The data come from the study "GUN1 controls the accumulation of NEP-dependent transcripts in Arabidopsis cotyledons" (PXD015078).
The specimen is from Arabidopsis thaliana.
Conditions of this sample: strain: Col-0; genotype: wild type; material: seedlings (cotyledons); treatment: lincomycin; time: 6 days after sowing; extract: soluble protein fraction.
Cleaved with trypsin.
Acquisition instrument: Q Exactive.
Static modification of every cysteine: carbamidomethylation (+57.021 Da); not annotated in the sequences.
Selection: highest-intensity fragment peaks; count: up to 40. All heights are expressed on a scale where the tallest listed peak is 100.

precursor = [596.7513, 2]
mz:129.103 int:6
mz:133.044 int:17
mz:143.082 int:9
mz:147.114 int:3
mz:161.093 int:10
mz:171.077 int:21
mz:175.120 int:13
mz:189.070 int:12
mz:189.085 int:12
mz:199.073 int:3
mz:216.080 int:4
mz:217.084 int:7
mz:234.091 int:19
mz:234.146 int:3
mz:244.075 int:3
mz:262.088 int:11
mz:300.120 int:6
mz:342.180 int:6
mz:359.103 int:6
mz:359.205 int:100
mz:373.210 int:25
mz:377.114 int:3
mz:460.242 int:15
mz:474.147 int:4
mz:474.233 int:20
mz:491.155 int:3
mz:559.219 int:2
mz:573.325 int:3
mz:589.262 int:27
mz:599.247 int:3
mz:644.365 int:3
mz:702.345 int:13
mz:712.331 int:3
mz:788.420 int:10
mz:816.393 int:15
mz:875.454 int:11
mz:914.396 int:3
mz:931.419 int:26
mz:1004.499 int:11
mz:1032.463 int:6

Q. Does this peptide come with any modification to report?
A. Negative.

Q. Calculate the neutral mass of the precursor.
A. From (m/z − 1.00728) × 2 we get 1191.488 Da.

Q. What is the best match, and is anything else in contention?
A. CTDNLDDPSR (0.99)

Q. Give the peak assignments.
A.
175.12,y1 +R
359.21,y3 +PS
474.23,y4 +D
589.26,y5 +D
702.35,y6 +L
816.39,y7 +N
931.42,y8 +D
1032.46,y9 +T
262.09,b2 +CT
377.11,b3 +D
491.16,b4 +N
342.18,y3-NH3
914.40,y8-NH3
244.08,b2-H2O
359.10,b3-H2O
133.04,a1
234.09,a2
199.07,int. TD-H2O
217.08,int. TD
300.12,int. DPS